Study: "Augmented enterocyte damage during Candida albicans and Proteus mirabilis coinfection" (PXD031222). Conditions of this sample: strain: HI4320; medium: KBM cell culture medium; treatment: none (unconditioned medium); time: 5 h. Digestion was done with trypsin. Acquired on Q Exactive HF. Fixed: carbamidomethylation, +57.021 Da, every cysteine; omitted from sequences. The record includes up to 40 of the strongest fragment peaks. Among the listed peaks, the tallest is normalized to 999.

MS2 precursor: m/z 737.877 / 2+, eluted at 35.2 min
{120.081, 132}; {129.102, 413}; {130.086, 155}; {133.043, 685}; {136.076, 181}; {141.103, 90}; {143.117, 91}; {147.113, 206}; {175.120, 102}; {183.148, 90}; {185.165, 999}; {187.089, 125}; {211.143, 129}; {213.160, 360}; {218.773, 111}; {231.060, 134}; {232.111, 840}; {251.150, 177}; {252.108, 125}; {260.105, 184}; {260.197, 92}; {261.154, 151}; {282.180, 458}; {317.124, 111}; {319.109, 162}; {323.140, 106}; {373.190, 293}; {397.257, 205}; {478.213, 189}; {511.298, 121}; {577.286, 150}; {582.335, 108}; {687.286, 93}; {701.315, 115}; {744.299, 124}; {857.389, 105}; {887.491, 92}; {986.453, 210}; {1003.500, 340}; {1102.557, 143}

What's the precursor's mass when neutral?
The neutral mass is 1473.739 Da, from (m/z − 1.00728) × 2.

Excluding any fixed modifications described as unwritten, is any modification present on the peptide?
No, nothing to report.

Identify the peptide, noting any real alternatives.
1. VICVGSNYANHIK (99%)

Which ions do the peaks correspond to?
[(129.102, "y1-18"), (130.086, "y1-17"), (133.043, "C(cam) immonium"), (136.076, "Y immonium"), (147.113, "y1"), (185.165, "a2"), (213.160, "b2"), (260.197, "y2"), (373.190, "b3"), (397.257, "y3"), (511.298, "y4"), (582.335, "y5"), (1003.500, "y9"), (1102.557, "y10")]

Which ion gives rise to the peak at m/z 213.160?
The annotation at m/z 213.160 is b2, which stands for the first 2 residues (VI), charge 1+.